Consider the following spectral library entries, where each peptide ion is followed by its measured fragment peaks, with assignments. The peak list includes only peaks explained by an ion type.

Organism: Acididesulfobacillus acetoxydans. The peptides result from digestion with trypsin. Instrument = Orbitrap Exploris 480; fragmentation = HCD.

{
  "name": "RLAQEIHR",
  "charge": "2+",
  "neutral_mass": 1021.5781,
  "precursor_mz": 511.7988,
  "moz": [110.072,112.088,157.110,175.120,295.154,424.741,425.263,433.751,502.796,503.286,570.339,581.311,598.333,683.419,694.393,711.419,753.404,820.485,831.450,848.478,866.489],
  "intensity": [0.17,0.05,0.09,0.63,0.05,0.07,0.14,0.04,0.13,1.00,0.05,0.05,0.23,0.06,0.04,0.19,0.12,0.13,0.05,0.39,0.19],
  "annotation": ["immonium H","immonium R-NH3","y1-H2O","y1","y2-NH3","b7(2+)","y3","y7(2+)","parent-H2O(2+)","parent-NH3(2+)","a5","b5-NH3","b5","a6","b6-NH3","b6","y6","a7","b7-NH3","b7","y7"]
}
How sure: confident

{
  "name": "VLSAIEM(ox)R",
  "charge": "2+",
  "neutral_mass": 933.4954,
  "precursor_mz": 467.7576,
  "moz": [102.055,104.054,175.120,185.166,201.124,213.161,258.155,282.182,322.155,353.221,451.199,500.283,564.280,571.325,635.322,658.356,722.354,771.438,835.438],
  "intensity": [0.05,0.05,0.32,0.76,0.07,0.25,0.05,0.04,0.06,0.04,0.11,0.07,0.14,0.11,0.16,1.00,0.86,0.10,0.10],
  "annotation": ["immonium E","immonium M","y1","a2","internal LS","b2","y2-CH4SO","b3-H2O","y2","b4-H2O","y3","y4-CH4SO","y4","y5-CH4SO","y5","y6-CH4SO","y6","y7-CH4SO","y7"]
}
How sure: confident